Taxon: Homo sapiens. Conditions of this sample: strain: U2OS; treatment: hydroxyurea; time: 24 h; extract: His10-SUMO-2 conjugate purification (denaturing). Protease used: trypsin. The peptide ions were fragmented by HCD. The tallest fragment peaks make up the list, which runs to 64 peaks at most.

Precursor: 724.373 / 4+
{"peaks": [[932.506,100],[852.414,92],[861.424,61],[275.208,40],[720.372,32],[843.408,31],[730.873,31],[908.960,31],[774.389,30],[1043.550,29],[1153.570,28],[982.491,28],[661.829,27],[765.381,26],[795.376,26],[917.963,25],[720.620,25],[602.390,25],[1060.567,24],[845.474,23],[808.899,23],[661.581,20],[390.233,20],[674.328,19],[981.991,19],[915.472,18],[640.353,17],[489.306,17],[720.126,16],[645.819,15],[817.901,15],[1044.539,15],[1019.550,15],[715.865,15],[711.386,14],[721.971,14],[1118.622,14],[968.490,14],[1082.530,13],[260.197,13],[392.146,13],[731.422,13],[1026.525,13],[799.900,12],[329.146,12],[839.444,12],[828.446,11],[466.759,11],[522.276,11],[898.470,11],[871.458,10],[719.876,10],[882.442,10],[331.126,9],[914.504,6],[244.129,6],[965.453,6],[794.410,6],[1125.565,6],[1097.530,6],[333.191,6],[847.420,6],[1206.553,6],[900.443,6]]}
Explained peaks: 275.21 [y2], 390.23 [y3], 489.31 [y4], 602.39 [y5], 731.42 [y6], 845.47 [y7], 932.51 [y8], 466.76 [y8 2+], 1060.57 [y9], 871.46 [y16 2+], 640.35 [b5], 711.39 [b6], 839.44 [b7], 968.49 [b8], 1082.53 [b9], 1153.57 [b10], 645.82 [b11 2+], 674.33 [b12 2+], 730.87 [b13 2+], 774.39 [b14 2+], 817.90 [b15 2+], 861.42 [b16 2+], 917.96 [b17 2+], 981.99 [b18 2+], 828.45 [y7-NH3], 914.50 [y8-H2O], 915.47 [y8-NH3], 1043.55 [y9-NH3], 522.28 [y9-NH3 2+], 794.41 [y15-NH3 2+], 898.47 [y17-NH3 2+], 765.38 [b14-H2O 2+], 808.90 [b15-H2O 2+], 852.41 [b16-H2O 2+], 908.96 [b17-H2O 2+], 719.88 [precursor-H2O 4+], 720.13 [precursor-NH3 4+], 244.13 [internal DK], 329.15 [internal AQE], 331.13 [internal SNE], 720.37 [precursor-NH3 4+ 13C], 720.62 [precursor-NH3 4+ 13C2], 982.49 [b18 2+ 13C]
Suggested sequence: (carb)-NVRVQAQENAHGLSSSLQSNELVDKK (99%)
Modified residues: carbamylation on the N-terminus; Chemical formula: C119H200N40O44; Calculated monoisotopic mass: 2893.4642 Da; Intensity explained: 78%; Cleavages seen: 20 of 25; Protein: Zinc finger CCHC domain-containing protein 7 (ZCCHC7, Q8N3Z6); Location: 107-132; Order taken from the database: N1-Q5